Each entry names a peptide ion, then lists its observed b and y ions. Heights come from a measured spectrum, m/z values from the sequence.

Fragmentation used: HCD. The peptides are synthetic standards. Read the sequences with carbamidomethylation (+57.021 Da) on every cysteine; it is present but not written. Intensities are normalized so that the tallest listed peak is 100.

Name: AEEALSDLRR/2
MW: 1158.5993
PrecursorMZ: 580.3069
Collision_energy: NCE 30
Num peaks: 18
175.1190 62 y1
201.0870 72 b2
323.6852 9 y5^2
330.1296 43 b3
331.2201 2 y2
380.2272 8 y6^2
401.1667 38 b4
415.7458 68 y7^2
444.3041 56 y3
480.2671 100 y8^2
514.2507 12 b5
544.7884 19 y9^2
646.3631 20 y5
716.3098 8 b7
759.4471 9 y6
830.4843 6 y7
959.5269 7 y8
985.4949 32 b9

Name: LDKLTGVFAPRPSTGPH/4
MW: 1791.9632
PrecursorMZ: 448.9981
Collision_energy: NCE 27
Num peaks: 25
156.0768 4 y1
229.1183 3 b2
253.1295 3 y2
283.4839 4 y8^3
310.1510 1 y3
356.1858 5 y10^3
357.2133 3 b3
424.7223 100 y8^2
437.7553 2 b8^2
460.2408 48 y9^2
495.2804 1 b14^3
514.2876 2 b15^3
522.2913 7 y15^3
533.7751 98 y10^2
560.6337 19 y16^3
571.3450 2 b5
583.3093 2 y11^2
595.2834 5 y6
611.8200 9 y12^2
628.3665 20 b6
662.3439 8 y13^2
718.8859 7 y14^2
727.4349 16 b7
848.4373 5 y8
874.5033 3 b8

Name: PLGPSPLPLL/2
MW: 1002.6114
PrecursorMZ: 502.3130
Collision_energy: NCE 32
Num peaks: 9
132.1019 18 y1
211.1441 35 b2
245.1860 8 y2
268.1656 3 b3
342.2387 38 y3
452.2504 26 b5
549.3031 5 b6
662.3872 100 b7
872.5240 11 b9

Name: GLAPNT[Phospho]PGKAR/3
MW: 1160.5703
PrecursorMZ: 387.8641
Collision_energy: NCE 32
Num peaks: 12
171.1128 48 b2
175.1190 21 y1
242.1499 6 b3
246.1561 7 y2
264.6663 17 y5^2
339.2027 1 b4
374.2510 7 y3
431.2725 12 y4
460.7211 36 y8^2
496.2397 7 y9^2
528.3253 100 y5
823.3822 5 y7